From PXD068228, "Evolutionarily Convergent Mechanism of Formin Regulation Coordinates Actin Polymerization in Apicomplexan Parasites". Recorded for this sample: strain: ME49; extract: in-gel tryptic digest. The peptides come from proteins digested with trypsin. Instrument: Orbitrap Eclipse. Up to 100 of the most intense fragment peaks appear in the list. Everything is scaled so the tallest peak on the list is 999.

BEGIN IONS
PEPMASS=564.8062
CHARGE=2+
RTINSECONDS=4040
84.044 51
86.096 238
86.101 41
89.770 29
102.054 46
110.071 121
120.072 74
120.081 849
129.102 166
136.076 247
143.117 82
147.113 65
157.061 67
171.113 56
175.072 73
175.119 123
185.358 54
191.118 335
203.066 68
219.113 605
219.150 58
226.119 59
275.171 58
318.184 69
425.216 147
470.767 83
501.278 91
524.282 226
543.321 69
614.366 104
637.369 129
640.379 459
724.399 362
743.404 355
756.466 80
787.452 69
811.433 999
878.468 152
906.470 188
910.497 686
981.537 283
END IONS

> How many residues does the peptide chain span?
10 residues in total.

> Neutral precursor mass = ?
The calculation (m/z − 1.00728) × 2 returns 1127.598 Da.

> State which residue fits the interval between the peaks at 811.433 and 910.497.
The spacing comes out at 99.064. That corresponds to valine (V), residue mass 99.068.

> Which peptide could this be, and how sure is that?
1. FAVSSLVYSR - confident

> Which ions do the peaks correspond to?
* 175.12 = y1
* 425.22 = y3
* 524.28 = y4
* 637.37 = y5
* 724.40 = y6
* 811.43 = y7
* 910.50 = y8
* 981.54 = y9
* 219.11 = b2
* 318.18 = b3
* 191.12 = a2
* 143.12 = internal AV-CO
* 157.06 = internal SS-H2O
* 171.11 = internal AV
* 175.07 = internal SS
* 86.10 = L/I immonium
* 120.08 = F immonium
* 136.08 = Y immonium
Probably mixed in: RVSSALEYFPTAPVR (3+), giving b5 501.28, y5 543.32, b6 614.37, y6 640.38, b7 743.40, b8 906.47